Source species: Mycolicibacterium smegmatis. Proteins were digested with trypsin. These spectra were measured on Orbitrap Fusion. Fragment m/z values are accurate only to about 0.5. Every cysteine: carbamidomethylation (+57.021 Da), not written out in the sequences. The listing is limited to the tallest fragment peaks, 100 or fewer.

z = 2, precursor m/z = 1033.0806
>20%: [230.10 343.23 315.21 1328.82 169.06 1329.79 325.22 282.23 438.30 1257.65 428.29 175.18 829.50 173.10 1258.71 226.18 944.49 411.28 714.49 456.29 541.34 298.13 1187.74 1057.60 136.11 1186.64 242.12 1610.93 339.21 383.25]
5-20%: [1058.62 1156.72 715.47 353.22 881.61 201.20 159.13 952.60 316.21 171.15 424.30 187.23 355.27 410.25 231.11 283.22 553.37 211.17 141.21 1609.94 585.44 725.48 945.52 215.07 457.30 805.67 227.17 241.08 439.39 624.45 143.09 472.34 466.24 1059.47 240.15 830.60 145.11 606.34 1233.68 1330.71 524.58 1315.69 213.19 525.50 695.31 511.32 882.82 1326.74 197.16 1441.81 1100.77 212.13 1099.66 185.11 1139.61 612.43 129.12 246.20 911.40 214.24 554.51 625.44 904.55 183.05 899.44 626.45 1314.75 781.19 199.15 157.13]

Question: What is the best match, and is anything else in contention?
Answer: TAGLLPAIAAELDDEILLAR
Chance of being right: 0.99

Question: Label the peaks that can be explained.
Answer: 175.18 = y1, 246.20 = y2, 472.34 = y4, 585.44 = y5, 714.49 = y6, 829.50 = y7, 944.49 = y8, 1057.60 = y9, 1186.64 = y10, 1257.65 = y11, 1328.82 = y12, 1441.81 = y13, 1609.94 = y15, 805.67 = y15++, 173.10 = b2, 230.10 = b3, 343.23 = b4, 456.29 = b5, 553.37 = b6, 624.45 = b7, 157.13 = y1-H2O, 325.22 = b4-H2O, 438.30 = b5-H2O, 606.34 = b7-H2O, 145.11 = a2, 315.21 = a4, 428.29 = a5, 439.39 = b5-H2O 13C, 830.60 = y7 13C, 945.52 = y8 13C, 1258.71 = y11 13C, 1329.79 = y12 13C

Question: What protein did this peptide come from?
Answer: Glycerol kinase (glpK, A0R726), residues 108 to 127.

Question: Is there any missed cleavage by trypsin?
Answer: No.